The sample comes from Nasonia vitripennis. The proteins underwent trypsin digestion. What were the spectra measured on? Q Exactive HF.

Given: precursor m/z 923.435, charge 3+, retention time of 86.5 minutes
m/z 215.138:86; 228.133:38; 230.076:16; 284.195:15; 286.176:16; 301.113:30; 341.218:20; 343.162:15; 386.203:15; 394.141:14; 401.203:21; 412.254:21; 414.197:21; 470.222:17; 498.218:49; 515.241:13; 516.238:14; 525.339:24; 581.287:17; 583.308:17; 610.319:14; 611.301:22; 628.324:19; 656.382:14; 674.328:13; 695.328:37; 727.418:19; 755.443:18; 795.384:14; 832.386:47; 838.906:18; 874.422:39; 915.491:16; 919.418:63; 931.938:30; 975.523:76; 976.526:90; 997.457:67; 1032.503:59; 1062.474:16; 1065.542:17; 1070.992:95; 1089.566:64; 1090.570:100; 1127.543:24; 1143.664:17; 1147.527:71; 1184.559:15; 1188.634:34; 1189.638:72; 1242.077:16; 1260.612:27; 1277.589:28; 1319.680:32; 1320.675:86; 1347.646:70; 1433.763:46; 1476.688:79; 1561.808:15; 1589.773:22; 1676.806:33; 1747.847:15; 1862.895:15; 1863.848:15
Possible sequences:
1. TLADNLFMDASIESLDLSHNQFMR - 99%
Calculated monoisotopic mass: 2767.2946 Da
Explained intensity: 59%
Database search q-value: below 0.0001
Measured neutral mass: 2767.283 Da
Ion assignments:
215.14: b2
228.13: int(NL)
230.08: int(DN)
286.18: b3
301.11: int(ADN)
343.16: int(DNL)
394.14: int(FMD)
401.20: b4
414.20: int(LADN)
498.22: b5-NH3
515.24: b5
581.29: y4
610.32: b6-H2O
611.30: b6-NH3
628.32: b6
674.33: y11++
695.33: y5
795.38: y13++
832.39: y6
838.91: y14++
874.42: y15++
919.42: y7
931.94: y16++
997.46: y17++
1032.50: y8
1062.47: y18-NH3++
1070.99: y18++
1127.54: y19++
1147.53: y9
1184.56: y20++
1242.08: y21++
1260.61: y10
1277.59: y22++
1347.65: y11
1476.69: y12
1589.77: y13
1676.81: y14
1747.85: y15